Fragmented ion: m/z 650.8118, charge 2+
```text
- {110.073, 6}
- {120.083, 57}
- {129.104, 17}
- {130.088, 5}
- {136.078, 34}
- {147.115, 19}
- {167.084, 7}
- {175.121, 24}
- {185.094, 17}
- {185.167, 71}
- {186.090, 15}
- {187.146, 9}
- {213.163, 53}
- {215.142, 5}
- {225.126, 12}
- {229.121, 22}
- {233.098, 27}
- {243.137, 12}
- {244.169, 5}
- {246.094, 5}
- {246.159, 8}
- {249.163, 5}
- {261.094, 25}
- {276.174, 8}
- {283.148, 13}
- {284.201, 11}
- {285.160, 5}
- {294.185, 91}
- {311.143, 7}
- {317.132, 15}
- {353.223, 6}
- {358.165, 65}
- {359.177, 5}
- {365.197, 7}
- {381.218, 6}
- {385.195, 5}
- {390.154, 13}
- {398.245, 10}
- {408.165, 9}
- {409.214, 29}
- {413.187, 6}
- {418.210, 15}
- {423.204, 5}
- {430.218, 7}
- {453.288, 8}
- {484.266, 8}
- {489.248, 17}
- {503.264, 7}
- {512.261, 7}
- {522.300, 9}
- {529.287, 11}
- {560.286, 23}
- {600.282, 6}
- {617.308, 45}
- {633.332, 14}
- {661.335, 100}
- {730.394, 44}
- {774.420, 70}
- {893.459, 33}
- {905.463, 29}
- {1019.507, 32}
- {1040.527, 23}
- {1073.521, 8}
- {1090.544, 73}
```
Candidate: EMFYINQEAR
Estimated confidence: confident
Other possibilities: none
Mods: none
Precursor mass error: +13.3 ppm
Share of listed intensity explained: 26%
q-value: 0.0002
Protein's organism: Carnobacterium maltaromaticum
Observed mass: 1299.609 Da
Matched peaks:
```text
- {110.073, 6} ?
- {120.083, 57} imm F
- {129.104, 17} ?
- {130.088, 5} ?
- {136.078, 34} imm Y
- {147.115, 19} ?
- {167.084, 7} ?
- {175.121, 24} y1
- {185.094, 17} ?
- {185.167, 71} ?
- {186.090, 15} ?
- {187.146, 9} ?
- {213.163, 53} ?
- {215.142, 5} ?
- {225.126, 12} ?
- {229.121, 22} ?
- {233.098, 27} a2
- {243.137, 12} ?
- {244.169, 5} ?
- {246.094, 5} ?
- {246.159, 8} y2
- {249.163, 5} ?
- {261.094, 25} b2
- {276.174, 8} ?
- {283.148, 13} ?
- {284.201, 11} ?
- {285.160, 5} ?
- {294.185, 91} ?
- {311.143, 7} ?
- {317.132, 15} ?
- {353.223, 6} ?
- {358.165, 65} ?
- {359.177, 5} ?
- {365.197, 7} ?
- {381.218, 6} ?
- {385.195, 5} ?
- {390.154, 13} b3-H2O
- {398.245, 10} ?
- {408.165, 9} b3
- {409.214, 29} ?
- {413.187, 6} ?
- {418.210, 15} ?
- {423.204, 5} ?
- {430.218, 7} ?
- {453.288, 8} ?
- {484.266, 8} ?
- {489.248, 17} ?
- {503.264, 7} y4
- {512.261, 7} ?
- {522.300, 9} ?
- {529.287, 11} ?
- {560.286, 23} ?
- {600.282, 6} y5-NH3
- {617.308, 45} y5
- {633.332, 14} ?
- {661.335, 100} ?
- {730.394, 44} y6
- {774.420, 70} ?
- {893.459, 33} y7
- {905.463, 29} ?
- {1019.507, 32} ?
- {1040.527, 23} y8
- {1073.521, 8} ?
- {1090.544, 73} ?
```

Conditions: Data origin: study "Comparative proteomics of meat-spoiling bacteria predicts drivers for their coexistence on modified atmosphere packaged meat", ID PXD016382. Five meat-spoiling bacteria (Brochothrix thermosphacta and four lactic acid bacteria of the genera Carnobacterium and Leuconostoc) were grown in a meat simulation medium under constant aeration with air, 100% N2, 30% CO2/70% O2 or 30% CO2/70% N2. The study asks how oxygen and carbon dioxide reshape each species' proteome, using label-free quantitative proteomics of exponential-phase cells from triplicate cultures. Conditions of this sample: material: bacterial cells; medium: meat simulation medium; time: exponential growth phase. Digestion: trypsin. These are HCD spectra acquired on Q Exactive HF-X.